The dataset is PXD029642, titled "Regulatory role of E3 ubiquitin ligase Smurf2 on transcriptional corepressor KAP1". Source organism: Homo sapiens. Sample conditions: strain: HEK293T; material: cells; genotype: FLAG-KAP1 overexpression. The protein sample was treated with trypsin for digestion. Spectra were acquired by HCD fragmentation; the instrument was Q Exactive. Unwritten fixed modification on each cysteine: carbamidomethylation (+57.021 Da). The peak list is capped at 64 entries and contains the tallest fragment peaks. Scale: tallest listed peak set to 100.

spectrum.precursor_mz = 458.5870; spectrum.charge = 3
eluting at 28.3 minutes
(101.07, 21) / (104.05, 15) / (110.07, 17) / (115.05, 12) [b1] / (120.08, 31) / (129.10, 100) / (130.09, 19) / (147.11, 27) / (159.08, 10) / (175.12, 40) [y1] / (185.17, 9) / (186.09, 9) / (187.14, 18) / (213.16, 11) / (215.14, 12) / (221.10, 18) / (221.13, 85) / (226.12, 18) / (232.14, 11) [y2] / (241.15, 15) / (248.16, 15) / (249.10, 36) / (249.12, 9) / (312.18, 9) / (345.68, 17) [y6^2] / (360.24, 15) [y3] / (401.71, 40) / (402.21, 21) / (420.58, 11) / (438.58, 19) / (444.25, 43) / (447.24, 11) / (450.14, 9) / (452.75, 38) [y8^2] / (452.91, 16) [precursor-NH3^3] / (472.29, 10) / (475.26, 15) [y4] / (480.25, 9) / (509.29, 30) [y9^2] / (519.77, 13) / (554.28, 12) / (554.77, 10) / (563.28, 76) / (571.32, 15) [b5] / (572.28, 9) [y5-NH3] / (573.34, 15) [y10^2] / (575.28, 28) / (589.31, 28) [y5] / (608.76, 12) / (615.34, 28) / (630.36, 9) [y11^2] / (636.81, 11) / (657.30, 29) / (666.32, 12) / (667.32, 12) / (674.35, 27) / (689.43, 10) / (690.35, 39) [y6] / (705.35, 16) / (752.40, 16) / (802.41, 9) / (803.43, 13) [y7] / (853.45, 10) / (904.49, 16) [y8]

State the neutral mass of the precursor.
1372.739 Da. Working: subtract the proton mass 1.00728 from the m/z, then multiply by 3.

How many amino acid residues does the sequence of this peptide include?
Residue count: 12.

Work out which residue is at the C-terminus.
It is arginine (R).

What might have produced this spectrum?
1. [Carbamyl]-ANKITITNDKGR (highly likely)

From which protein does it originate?
Heat shock 70 kDa protein 1A (HSPA1A, P0DMV8), residues 498 to 509; the same sequence is also encoded elsewhere (other genes: 1).

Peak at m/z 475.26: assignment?
The peak at m/z 475.26 comes from y4, that is, the last 4 residues (DKGR), charge 1+.

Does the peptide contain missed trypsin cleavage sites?
2 left uncut: after K3 and K10.